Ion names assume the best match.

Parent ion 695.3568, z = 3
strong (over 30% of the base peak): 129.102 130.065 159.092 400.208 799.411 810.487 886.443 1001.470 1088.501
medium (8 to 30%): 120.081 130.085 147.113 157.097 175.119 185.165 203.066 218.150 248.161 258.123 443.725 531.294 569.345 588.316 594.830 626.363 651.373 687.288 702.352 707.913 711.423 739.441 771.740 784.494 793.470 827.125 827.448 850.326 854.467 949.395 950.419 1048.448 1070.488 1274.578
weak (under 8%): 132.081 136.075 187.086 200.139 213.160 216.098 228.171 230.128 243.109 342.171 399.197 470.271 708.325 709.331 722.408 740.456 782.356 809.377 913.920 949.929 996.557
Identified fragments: 147.113 = y1, 248.161 = y2, 531.294 = y4, 588.316 = y5, 702.352 = y6, 799.411 = y7, 400.208 = y7(2+), 886.443 = y8, 443.725 = y8(2+), 1001.470 = y9, 1088.501 = y10, 1274.578 = y11, 228.171 = b2, 470.271 = b4, 569.345 = b5, 626.363 = b6, 739.441 = b7, 810.487 = b8, 996.557 = b9, 129.102 = y1-18, 130.085 = y1-17, 1070.488 = y10-18, 157.097 = internal-VG, 203.066 = internal-SD, 230.128 = internal-AW-28, 243.109 = internal-NQ, 258.123 = internal-AW, 399.197 = internal-NQVG, 159.092 = imm W
Best hit: VKNQVGLAWSDSPNGPWTK
Assignment confidence: 0.99
Modifications: none | Molecular formula: C94H142N26O28 | Precursor mass error: -0.1 ppm | Share of listed intensity explained: 64% | Bonds covered: 15 of 18 | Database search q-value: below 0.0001 | Species: Cellulophaga lytica

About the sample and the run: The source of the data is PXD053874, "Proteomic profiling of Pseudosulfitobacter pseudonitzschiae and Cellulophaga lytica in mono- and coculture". Organisms in this study: Cellulophaga lytica and Pseudosulfitobacter pseudonitzschiae. Sample details: material: cells from agar colonies; medium: RMAR agar (1.2% agar). Proteins were cut into peptides with trypsin. The spectra come from Orbitrap Exploris 480, and fragmentation was by HCD.